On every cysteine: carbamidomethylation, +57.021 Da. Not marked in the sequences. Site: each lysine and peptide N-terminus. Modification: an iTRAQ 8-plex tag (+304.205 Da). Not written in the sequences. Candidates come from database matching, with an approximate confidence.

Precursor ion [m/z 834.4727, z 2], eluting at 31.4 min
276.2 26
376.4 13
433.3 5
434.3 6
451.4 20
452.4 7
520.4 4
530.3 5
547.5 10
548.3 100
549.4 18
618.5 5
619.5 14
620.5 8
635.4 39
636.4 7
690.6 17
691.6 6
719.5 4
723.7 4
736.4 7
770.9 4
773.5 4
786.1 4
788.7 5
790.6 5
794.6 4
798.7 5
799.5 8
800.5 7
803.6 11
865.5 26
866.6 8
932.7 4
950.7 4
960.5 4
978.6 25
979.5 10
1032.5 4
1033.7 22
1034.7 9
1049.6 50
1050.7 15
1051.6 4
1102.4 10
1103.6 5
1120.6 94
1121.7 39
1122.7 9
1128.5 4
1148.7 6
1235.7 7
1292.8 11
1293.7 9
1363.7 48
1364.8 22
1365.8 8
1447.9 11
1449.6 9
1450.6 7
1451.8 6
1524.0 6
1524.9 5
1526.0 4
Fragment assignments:
  548.3 y2
  1120.6 b9
  1049.6 b8
  635.4 b4
  1121.7 b9 13C
  865.5 b6
  978.6 b7
  1033.7 y7
  451.4 y1
  549.4 y2 13C
  690.6 y4
  1050.7 b8 13C
  619.5 y3
  376.4 b1
  1292.8 y10
  803.6 y5
  979.5 b7 13C
  1293.7 y10 13C
  1034.7 y7 13C
  866.6 b6 13C
  1235.7 y9
  636.4 b4 13C
  736.4 b5
  452.4 y1 13C
  691.6 y4 13C
  1148.7 y8
  433.3 b2
  520.4 b3
  950.7 a7
  932.7 y6
Hits:
  AGSDTELAAPK | 99%
Modifications: only the fixed ones
Backbone bonds with an ion: 10 of 10
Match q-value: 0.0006
From protein: Fatty acid synthase (Fasn, P12785)
Position in protein: 2189-2199

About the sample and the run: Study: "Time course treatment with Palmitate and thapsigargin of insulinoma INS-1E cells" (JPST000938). The material is from Rattus rattus. Proteins digested, iTRAQ 8-plex labelled, pooled, fractionated by liquid chromatography (fractions each run separately), analysed by LC-MS/MS on LTQ Orbitrap Velos. Proteins were subjected to digestion with trypsin. The instrument was LTQ Orbitrap Velos, and the fragmentation method was CID. Fragment masses are of low resolution, good to about 0.5 m/z.